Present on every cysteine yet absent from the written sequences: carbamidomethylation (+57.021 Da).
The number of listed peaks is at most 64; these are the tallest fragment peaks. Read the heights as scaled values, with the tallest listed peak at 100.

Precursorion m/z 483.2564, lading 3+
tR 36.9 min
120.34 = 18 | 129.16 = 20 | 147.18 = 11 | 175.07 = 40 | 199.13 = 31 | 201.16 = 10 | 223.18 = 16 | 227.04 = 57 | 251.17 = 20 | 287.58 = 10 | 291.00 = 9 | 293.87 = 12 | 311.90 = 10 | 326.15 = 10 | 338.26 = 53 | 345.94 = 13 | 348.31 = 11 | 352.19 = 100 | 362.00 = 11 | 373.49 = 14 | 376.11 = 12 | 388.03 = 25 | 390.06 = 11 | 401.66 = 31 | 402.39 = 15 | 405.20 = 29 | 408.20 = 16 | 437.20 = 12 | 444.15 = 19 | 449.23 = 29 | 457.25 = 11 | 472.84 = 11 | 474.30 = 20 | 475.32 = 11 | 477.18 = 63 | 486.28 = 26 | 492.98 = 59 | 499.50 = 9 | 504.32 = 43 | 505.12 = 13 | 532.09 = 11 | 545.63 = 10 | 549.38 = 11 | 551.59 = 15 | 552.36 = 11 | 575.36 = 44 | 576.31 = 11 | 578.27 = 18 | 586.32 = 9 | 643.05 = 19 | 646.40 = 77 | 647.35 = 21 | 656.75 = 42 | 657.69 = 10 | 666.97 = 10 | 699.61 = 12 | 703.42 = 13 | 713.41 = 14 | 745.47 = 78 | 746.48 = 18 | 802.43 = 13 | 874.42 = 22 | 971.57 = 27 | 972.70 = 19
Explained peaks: 175.07 is y1 +R; 405.20 is y3 +TE; 504.32 is y4 +V; 575.36 is y5 +A; 646.40 is y6 +A; 745.47 is y7 +V; 373.49 is y7^2; 874.42 is y8 +E; 971.57 is y9 +P; 227.04 is b2 +PE; 703.42 is b6; 352.19 is b6^2; 802.43 is b7 +V; 401.66 is b7^2; 437.20 is b8^2 +A; 472.84 is b9^2 +A; 199.13 is a2; 449.23 is a4; 486.28 is y9^2 or y4-18; 505.12 is y4 isotope; 576.31 is y5 isotope; 647.35 is y6 isotope; 746.48 is y7 isotope; 972.70 is y9 isotope
Top candidate: PELHPEVAAVTER, probability 99%
Cleavages seen: 9 of 12 | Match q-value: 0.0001 | Protein: Phosphogluconate dehydratase (edd, A0AAX3WNH0) | Protein positions: 2-14 | Precursor neutral mass: 1446.747 Da

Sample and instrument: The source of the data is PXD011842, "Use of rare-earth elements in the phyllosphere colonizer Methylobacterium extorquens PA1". Species: Methylorubrum extorquens PA1. Experimental condition: strain: PA1; material: bacterial cells; setting: in planta (Arabidopsis thaliana phyllosphere). Digest: trypsin. Instrument: Orbitrap Fusion (fragmentation by HCD). MS2 resolution: low (0.5 m/z tolerance).